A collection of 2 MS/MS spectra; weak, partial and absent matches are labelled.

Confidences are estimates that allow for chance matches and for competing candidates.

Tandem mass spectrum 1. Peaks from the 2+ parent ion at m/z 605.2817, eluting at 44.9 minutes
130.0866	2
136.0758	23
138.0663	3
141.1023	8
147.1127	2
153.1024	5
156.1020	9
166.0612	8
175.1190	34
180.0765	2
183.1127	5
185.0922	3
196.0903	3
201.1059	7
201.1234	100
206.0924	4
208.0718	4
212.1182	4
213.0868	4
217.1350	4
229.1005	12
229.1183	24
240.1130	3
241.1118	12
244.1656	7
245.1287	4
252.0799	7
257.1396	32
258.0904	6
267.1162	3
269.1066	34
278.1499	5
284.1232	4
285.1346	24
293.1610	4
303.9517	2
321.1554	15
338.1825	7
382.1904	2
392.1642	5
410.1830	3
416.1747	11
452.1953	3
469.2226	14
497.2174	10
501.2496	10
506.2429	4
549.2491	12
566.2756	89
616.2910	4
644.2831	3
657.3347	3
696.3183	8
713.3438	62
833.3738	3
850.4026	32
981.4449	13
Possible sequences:
#1 N[Deamidated]IMHFPMYR (prob. 0.98)
Formula: C55H80N14O13S2
Assigned peaks:
136.08: imm. Y
175.12: y1
201.11: internal-PM-CO
201.12: a2
217.14: internal-FP-CO
229.10: internal-PM
229.12: b2
241.11: internal-MH-CO
245.13: internal-FP
257.14: internal-HF-CO
269.11: internal-MH
285.13: internal-HF
321.16: y2-NH3
338.18: y2
382.19: internal-IMH
392.16: internal-PMY
416.17: internal-MHF
452.20: y3-NH3
469.22: y3
497.22: b4
549.25: y4-NH3
566.28: y4
616.29: a5
644.28: b5
696.32: y5-NH3
713.34: y5
833.37: y6-NH3
850.40: y6
981.44: y7

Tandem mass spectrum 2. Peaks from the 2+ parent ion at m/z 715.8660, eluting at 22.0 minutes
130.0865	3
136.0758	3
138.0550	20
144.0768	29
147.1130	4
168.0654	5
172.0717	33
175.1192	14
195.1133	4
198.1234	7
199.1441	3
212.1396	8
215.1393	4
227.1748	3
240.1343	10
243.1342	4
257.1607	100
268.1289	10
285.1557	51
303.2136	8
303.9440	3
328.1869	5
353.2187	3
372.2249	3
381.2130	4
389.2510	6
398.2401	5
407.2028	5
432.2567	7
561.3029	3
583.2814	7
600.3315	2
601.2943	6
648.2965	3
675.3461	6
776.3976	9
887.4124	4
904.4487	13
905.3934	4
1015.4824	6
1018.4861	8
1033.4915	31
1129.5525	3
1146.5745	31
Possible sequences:
#1 [Carbamidomethyl]-NLIEQTNEERK (prob. 0.80)
Assigned peaks:
130.09: y1-NH3
144.08: a1
147.11: y1
172.07: b1
215.14: internal-IE-CO
227.17: internal-LI
243.13: internal-IE
257.16: a2
268.13: b2-NH3
285.16: b2
303.21: y2
381.21: b3-NH3
398.24: b3
432.26: y3
561.30: y4
675.35: y5
776.40: y6
904.45: y7
1015.48: y8-H2O
1033.49: y8
1129.55: y9-NH3
1146.57: y9

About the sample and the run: The sample was sourced from Equus caballus. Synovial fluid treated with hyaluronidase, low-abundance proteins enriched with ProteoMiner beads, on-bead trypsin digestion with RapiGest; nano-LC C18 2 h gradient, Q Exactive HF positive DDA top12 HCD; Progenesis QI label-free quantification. Proteolysis: trypsin.